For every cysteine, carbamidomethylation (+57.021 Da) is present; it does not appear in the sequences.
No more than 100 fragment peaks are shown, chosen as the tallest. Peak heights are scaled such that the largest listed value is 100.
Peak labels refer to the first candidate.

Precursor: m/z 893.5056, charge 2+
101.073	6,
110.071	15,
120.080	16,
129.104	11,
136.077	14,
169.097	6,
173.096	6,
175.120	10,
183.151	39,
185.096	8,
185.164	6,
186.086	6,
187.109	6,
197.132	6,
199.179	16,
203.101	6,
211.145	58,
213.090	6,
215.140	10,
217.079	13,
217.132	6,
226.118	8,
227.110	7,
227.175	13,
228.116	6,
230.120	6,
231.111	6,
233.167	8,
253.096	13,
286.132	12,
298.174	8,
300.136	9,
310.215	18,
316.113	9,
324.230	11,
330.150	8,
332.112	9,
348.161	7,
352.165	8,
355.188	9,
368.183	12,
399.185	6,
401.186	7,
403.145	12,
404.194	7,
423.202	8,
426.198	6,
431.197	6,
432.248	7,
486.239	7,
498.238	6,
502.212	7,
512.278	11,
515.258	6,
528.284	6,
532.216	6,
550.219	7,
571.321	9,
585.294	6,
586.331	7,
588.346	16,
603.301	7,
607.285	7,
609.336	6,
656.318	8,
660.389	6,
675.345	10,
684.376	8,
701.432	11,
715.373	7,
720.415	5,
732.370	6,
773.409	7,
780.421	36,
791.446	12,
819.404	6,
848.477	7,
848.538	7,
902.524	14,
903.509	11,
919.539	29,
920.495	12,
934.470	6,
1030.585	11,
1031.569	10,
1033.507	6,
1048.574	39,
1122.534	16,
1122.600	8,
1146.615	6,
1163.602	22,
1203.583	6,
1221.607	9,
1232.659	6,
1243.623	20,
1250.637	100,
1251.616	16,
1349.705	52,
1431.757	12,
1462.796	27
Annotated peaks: 432.248 y4; 588.346 y5 +R; 701.432 y6 +I; 919.539 y8 +AF; 1048.574 y9 +E; 1163.602 y10 +D; 1250.637 y11 +S; 1349.705 y12 +V; 675.345 y12++; 1462.796 y13 +L; 780.421 y14++ +P; 227.175 b2 +LL; 324.230 b3 +P; 571.321 y5-NH3; 902.524 y8-NH3; 1030.585 y9-H2O; 1031.569 y9-NH3; 720.415 b7-H2O; 920.495 b9-H2O; 199.179 a2; 310.215 PLV internal; 316.113 DEA internal; 403.145 SDEA internal; 120.080 imm. F
Possible identities:
* LLPLVSDEAFIRDVAK: 99%
Modified residues: none
Formula: C82H136N20O24
Theoretical neutral mass: 1785.0036 Da
Matched intensity: 42%
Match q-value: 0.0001
Organism: Oryctolagus cuniculus
Observed mass: 1784.997 Da
Order not fixed by the main ion series: A9-F10, D13-K16

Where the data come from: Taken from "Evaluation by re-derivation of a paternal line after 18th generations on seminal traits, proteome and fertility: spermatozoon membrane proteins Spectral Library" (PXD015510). The analysed material came from Oryctolagus cuniculus cuniculus. Proteolysis: trypsin. Measured on TripleTOF 5600.